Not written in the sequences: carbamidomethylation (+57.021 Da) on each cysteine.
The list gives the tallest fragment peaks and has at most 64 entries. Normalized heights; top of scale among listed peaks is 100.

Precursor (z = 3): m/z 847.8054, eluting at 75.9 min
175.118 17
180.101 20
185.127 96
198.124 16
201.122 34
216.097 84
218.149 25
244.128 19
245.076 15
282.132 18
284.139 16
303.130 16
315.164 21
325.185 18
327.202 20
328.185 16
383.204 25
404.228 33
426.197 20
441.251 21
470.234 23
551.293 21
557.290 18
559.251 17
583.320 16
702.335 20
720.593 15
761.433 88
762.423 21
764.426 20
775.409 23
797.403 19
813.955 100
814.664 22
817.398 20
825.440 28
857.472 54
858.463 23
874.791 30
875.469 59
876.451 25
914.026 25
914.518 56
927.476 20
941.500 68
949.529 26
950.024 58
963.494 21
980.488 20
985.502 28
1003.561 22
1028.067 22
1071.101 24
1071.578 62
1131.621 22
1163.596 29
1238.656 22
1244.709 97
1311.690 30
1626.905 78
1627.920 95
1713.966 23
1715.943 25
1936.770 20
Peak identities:
m/z 185.127: b2
m/z 201.122: y2-17
m/z 216.097: internal SQ
m/z 218.149: y2
m/z 244.128: internal SGV
m/z 284.139: internal PW
m/z 303.130: internal SQS
m/z 315.164: internal SGVA
m/z 325.185: internal NPL
m/z 383.204: internal PWV
m/z 404.228: y3
m/z 470.234: internal SPWV
m/z 551.293: y4
m/z 761.433: y6
m/z 813.955: y13^2
m/z 857.472: y14^2
m/z 858.463: y7-17
m/z 875.469: y7
m/z 914.026: y15^2
m/z 949.529: y16^2
m/z 950.024: y16^2 iso1
m/z 1003.561: y8
m/z 1071.101: y19^2
m/z 1131.621: y9
m/z 1244.709: y10
m/z 1626.905: y13
m/z 1627.920: y13 iso1
m/z 1713.966: y14
Suggested sequence: AISQSGVALSPWVIQKNPLFWAK isolated at M+1
P(correct): 90%
Mods: none; Explained intensity: 58%; Protein: Bile salt-activated lipase (CEL, P19835); Protein positions: 236-258; Precursor neutral mass: 2540.394 Da (M+1 peak)

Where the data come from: This one is from Homo sapiens. Sample details: material: urine; method: MStern blot, Q Exactive, 75 min gradient, DDA. Protein cleavage by trypsin. Ions fragmented via HCD.